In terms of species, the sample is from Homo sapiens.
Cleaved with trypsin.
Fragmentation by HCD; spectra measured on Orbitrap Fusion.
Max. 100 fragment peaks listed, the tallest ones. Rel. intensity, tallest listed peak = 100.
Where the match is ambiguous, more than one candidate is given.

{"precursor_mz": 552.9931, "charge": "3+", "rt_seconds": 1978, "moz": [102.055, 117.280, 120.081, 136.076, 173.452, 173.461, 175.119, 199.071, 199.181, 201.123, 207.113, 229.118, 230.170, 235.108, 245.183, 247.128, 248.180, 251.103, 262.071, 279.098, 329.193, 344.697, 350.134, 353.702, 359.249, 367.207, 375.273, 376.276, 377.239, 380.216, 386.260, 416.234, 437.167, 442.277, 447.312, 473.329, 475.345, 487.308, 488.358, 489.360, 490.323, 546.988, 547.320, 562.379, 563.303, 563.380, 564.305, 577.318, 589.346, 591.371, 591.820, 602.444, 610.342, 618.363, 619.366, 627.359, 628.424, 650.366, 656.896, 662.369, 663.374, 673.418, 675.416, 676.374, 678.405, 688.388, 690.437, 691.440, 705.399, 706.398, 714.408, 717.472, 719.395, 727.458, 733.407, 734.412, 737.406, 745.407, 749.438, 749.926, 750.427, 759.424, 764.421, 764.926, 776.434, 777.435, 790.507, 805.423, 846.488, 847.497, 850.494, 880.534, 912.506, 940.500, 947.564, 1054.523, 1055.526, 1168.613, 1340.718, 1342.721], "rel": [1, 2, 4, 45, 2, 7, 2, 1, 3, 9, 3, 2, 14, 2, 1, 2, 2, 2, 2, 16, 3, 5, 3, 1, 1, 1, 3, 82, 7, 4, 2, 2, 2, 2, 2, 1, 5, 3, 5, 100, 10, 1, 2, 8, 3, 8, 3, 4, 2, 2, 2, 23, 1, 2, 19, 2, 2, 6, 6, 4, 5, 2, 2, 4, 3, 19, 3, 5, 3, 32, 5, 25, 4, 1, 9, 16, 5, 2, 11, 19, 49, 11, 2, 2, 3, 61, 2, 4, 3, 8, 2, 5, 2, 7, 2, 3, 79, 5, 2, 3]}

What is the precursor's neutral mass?
1655.957 Da, from (m/z − 1.00728) × 3.

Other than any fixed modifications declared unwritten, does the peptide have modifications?
Yes, the following: a TMT 6/10/11-plex tag on the N-terminus and a TMT 6/10/11-plex tag on K10.

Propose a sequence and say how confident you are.
[TMT6plex]-FIESAYDIIK[TMT6plex] (confidence 99%)

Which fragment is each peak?
102.06 [E immonium], 120.08 [F immonium], 136.08 [Y immonium], 201.12 [int. DI-CO], 207.11 [int. AY-CO], 229.12 [int. DI], 230.17 [intact tag], 235.11 [int. AY], 245.18 [y2²⁺], 251.10 [int. YD-CO], 279.10 [int. YD], 350.13 [int. AYD], 359.25 [y1-NH3], 376.28 [y1], 377.24 [b1], 437.17 [int. SAYD], 489.36 [y2], 490.32 [b2], 546.99 [precursor-H2O³⁺], 547.32 [precursor-NH3³⁺], 591.37 [a3], 602.44 [y3], 619.37 [b3], 678.41 [a4], 688.39 [b4-H2O], 706.40 [b4], 717.47 [y4], 749.44 [a5], 759.42 [b5-H2O], 777.44 [b5], 880.53 [y5], 912.51 [a6], 940.50 [b6], 1055.53 [b7], 1168.61 [b8]

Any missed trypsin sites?
There are none.